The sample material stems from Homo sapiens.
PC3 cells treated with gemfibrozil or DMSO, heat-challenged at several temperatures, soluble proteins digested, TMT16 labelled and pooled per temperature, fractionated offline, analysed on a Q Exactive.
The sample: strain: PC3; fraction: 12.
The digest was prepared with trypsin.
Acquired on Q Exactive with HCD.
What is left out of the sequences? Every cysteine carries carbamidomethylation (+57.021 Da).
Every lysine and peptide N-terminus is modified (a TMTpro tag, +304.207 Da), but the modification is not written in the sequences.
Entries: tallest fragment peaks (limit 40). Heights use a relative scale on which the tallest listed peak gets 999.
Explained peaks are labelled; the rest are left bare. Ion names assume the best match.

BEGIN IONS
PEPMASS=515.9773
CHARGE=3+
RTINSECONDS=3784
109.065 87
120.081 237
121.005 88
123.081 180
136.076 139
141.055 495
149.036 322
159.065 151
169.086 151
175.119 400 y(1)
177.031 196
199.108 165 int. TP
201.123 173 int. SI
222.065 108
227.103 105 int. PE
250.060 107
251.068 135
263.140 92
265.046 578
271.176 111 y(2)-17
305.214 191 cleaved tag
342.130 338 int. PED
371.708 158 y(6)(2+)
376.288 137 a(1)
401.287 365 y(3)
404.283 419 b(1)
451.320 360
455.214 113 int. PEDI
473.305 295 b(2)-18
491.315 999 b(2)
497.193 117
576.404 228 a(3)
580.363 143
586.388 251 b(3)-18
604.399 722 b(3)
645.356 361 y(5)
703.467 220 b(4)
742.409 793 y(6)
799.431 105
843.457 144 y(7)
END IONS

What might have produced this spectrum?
{"VSIVTPEDILR": "confident"}